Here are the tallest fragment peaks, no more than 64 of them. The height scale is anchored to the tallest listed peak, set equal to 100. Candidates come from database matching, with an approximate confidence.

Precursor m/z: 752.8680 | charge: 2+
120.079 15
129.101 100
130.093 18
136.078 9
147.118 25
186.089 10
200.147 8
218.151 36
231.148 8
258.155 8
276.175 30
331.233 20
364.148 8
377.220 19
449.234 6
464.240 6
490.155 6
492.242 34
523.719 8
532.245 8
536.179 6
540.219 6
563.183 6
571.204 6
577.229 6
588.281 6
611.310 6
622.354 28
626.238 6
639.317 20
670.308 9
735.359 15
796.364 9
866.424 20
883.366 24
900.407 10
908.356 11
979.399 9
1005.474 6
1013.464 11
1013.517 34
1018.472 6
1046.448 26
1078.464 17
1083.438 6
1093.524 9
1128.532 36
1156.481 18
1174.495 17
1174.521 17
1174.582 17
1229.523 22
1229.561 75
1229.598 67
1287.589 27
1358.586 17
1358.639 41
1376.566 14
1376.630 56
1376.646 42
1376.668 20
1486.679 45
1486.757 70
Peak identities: [(218.151, "y2 +AK"), (331.233, "y3 +L"), (622.354, "y5 +YQ"), (866.424, "y7 +DE"), (1128.532, "y9 +DF"), (1229.561, "y10 +T"), (1376.630, "y11 +F"), (276.175, "b2 +KF"), (377.220, "b3 +T"), (492.242, "b4 +D"), (639.317, "b5 +F"), (883.366, "b7 +DE"), (1046.448, "b8 +Y"), (523.719, "b8²⁺"), (1174.495, "b9 +Q"), (1287.589, "b10 +L"), (1358.639, "b11 +A"), (129.101, "y1-H2O"), (258.155, "b2-H2O"), (1156.481, "b9-H2O"), (364.148, "FTD internal"), (120.079, "imm. F"), (136.078, "imm. Y")]
Putative IDs:
- KFTDFDEYQLAK (firm, 99%)
Elemental formula: C70H101N15O22
Calculated mass: 1503.7246 Da
Error: -2.1 ppm
Matched intensity: 52%
Bonds covered: 10 of 11
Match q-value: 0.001
Stretches of unproven order: D6-E7

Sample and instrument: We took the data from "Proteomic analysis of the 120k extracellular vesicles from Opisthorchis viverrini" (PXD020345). The sample under study is from Opisthorchis viverrini. Sample conditions: material: 120k extracellular vesicles from adult worm excretory/secretory products; medium: RPMI 1640 with 1% glucose; extract: surface peptides (trypsin shaving). Protein digestion was performed with trypsin. The mass spectrometer used for acquisition was TripleTOF 6600.